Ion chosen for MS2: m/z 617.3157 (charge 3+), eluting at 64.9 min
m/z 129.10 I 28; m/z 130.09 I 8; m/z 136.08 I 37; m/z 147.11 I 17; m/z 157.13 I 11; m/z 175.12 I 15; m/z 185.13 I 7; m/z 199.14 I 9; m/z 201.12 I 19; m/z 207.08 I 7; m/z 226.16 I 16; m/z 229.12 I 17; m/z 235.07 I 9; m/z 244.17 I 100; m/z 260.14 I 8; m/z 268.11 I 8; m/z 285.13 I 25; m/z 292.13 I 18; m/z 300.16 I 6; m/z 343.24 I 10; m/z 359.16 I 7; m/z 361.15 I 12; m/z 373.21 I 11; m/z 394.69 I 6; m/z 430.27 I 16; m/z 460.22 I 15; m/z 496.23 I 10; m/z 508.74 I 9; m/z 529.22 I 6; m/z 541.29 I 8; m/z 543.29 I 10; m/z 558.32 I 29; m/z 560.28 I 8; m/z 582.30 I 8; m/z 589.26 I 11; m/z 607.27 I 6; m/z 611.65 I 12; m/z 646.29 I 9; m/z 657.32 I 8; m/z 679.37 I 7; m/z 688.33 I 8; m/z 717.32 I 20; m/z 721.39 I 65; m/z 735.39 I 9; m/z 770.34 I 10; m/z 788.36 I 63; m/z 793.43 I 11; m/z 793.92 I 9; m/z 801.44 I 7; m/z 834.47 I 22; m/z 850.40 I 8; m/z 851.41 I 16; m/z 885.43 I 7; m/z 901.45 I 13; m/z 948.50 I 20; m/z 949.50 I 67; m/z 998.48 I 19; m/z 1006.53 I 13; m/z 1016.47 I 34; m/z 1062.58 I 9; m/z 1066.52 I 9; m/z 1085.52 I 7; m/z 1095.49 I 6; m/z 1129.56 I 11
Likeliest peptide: MKQEEAAIDLYQSVPK
Assignment confidence: very strong, 99%
Other contenders: none close
Chemical formula: C81H132N20O27S
Error: -2.1 ppm
Intensity explained: 67%
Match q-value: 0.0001
Precursor neutral mass: 1848.925 Da
Explained peaks: 129.10 = y1-H2O | 130.09 = y1-NH3 | 136.08 = Y immonium | 147.11 = y1 | 157.13 = int(AI-CO) | 185.13 = int(AI) | 201.12 = int(ID-CO) | 226.16 = y2-H2O | 229.12 = int(ID) | 244.17 = y2 | 260.14 = b2 | 292.13 = int(YQ) | 300.16 = int(AID) | 343.24 = y3 | 359.16 = b6^2 | 394.69 = b7^2 | 430.27 = y4 | 508.74 = b9^2 | 541.29 = y5-NH3 | 558.32 = y5 | 646.29 = b5 | 717.32 = b6 | 721.39 = y6 | 770.34 = b7-H2O | 788.36 = b7 | 834.47 = y7 | 901.45 = b8 | 949.50 = y8 | 1016.47 = b9 | 1062.58 = y9 | 1129.56 = b10

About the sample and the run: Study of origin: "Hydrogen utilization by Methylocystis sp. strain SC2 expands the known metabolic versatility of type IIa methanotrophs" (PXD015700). The material is from Methylocystis hydrogenophila. Cleaved with trypsin. Spectra were acquired on Q Exactive.